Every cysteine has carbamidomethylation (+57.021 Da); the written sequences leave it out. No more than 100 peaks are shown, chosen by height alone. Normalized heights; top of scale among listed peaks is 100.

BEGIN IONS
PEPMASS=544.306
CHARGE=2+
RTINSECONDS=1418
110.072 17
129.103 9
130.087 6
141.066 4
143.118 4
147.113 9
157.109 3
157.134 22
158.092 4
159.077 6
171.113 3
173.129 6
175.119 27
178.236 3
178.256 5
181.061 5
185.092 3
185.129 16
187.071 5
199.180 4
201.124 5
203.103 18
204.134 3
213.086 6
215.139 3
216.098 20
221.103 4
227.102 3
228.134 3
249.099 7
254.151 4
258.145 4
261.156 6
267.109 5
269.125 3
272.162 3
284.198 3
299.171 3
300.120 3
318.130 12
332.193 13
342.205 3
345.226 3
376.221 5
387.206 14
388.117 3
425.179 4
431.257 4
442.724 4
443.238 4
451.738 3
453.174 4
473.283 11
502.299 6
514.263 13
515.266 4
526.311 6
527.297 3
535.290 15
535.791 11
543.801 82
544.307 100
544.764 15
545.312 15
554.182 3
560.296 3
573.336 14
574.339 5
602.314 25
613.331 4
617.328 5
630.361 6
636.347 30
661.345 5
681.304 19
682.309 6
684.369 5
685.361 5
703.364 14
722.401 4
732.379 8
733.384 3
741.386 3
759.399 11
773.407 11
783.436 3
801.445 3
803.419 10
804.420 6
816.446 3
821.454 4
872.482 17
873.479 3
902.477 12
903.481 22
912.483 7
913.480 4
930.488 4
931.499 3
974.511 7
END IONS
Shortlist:
1. LASLTPETQK | near certain
Intensity explained: 28% | Cleavages seen: 7 of 9 | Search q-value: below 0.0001 | Precursor neutral mass: 1086.597 Da | Stretches of unproven order: P6-E7, T8-Q9
Identified fragments: prec^2+ = 544.307 | y5 = 602.314 | a2 = 157.134 | y8 = 903.481 | b2 = 185.129 | y6 = 703.364 | y1-18 = 129.103 | y1 = 147.113 | y9 = 974.511 | y1-17 = 130.087 | y3 = 376.221 | y6-18 = 685.361 | b3-18 = 254.151 | y8-18^2+ = 443.238 | y2-17 = 258.145 | y7 = 816.446 | b3 = 272.162
Probably co-isolated: RELDGIVER/2 at m/z 543.80, with y1 = 175.119 | b4 = 514.263 | y5 = 573.336 | b6 = 684.369 | b7 = 783.436 | y7 = 801.445 | b8 = 912.483 | y8 = 930.488

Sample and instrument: The origin of the sample is Moorella thermoacetica ATCC 39073. Proteomics of the Moorella thermoacetica-CdS photosynthetic biohybrid system, aiming to clarify electron transport, CO2 fixation and energy production. Sample details: strain: ATCC 39073. Digestion of the proteins employed trypsin. Instrument: Orbitrap Fusion Lumos; fragmentation: HCD.